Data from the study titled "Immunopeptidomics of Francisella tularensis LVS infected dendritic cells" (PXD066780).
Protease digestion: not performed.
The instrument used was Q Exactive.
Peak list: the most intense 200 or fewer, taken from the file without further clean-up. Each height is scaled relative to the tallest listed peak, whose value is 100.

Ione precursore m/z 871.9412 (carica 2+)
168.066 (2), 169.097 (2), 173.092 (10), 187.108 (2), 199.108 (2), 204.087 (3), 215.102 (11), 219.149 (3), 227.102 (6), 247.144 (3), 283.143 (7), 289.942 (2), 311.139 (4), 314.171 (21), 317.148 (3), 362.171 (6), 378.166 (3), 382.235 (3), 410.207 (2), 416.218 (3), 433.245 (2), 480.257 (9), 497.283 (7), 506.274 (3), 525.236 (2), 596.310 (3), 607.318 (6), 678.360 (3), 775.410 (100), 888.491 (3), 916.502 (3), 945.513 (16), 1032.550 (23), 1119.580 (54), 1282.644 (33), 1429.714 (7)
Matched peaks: 506.27 = y4; 607.32 = y5; 678.36 = y6; 775.41 = y7; 888.49 = y8; 945.51 = y9; 1032.55 = y10; 1119.58 = y11; 1282.64 = y12; 1429.71 = y13; 215.10 = b2; 314.17 = b3; 187.11 = a2; 169.10 = PA internal; 173.09 = AT internal; 219.15 = VF-28 internal; 247.14 = VF internal; 283.14 = FY-28 internal; 311.14 = FY internal; 362.17 = DVF internal; 410.21 = VFY internal; 497.28 = PATAR internal; 525.24 = DVFY internal
Best match: VDVFYSSGIPATARPY
Chance of being right: 0.99
Also possible: none
PTMs: none
Elemental formula: C81H119N19O24
Error: +0.2 ppm
Backbone bonds with an ion: 11 of 15
Source protein: Low-density lipoprotein receptor-related protein 5 (Lrp5, Q91VN0)
Precursor neutral mass: 1741.868 Da
Order not shown by the fragments: V1-D2, A13-Y16